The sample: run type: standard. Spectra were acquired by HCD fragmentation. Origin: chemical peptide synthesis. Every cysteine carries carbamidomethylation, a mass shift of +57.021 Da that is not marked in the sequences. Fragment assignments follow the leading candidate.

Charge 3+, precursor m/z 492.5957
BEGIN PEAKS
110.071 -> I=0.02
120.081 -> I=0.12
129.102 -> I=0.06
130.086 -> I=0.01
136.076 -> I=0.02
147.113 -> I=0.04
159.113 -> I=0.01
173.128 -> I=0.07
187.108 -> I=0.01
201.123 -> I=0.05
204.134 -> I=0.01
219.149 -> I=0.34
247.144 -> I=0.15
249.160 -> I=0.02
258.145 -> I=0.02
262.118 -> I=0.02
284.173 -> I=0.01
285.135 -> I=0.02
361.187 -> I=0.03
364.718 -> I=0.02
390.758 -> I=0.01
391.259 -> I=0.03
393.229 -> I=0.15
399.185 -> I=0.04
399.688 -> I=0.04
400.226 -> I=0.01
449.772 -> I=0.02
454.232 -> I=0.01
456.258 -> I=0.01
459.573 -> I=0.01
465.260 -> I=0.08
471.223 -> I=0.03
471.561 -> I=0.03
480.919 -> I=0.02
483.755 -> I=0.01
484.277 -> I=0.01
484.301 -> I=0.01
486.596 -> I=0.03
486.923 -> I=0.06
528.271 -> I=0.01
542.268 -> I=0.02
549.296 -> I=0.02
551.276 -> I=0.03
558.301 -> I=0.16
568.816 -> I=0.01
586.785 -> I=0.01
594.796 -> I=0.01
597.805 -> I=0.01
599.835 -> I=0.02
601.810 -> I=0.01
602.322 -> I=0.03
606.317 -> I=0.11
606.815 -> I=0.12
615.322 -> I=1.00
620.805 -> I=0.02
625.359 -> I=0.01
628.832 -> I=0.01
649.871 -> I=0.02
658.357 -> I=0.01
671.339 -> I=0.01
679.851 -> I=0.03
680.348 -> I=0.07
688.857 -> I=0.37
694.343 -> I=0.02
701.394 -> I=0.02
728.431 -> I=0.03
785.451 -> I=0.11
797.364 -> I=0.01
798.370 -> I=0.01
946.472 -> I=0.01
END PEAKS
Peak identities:
ion	m/z
Imm-H	110.071
Imm-F	120.081
y_1-H2O+	129.102
y_1-NH3+	130.086
y_1+	147.113
a_2+	219.149
b_2+	247.144
int(FN)	262.118
y_2+	284.173
b_3+	361.187
y_8-H2O++	456.258
y_11+++	459.573
y_8++	465.260
prec-H2O+++	486.596
prec-NH3+++	486.923
y_9-H2O++	549.296
y_9++	558.301
y_10-H2O++	606.317
y_10-H2O++ isotope	606.815
y_10++	615.322
y_11-H2O++	679.851
y_11-NH3++	680.348
y_11++	688.857
Candidate: VFNWSSRLTTHK
Assignment confidence: 0.99
Chemical formula: C67H102N20O18
Monoisotopic mass: 1474.7681 Da
Precursor error: -1.9 ppm
Measured neutral mass: 1474.765 Da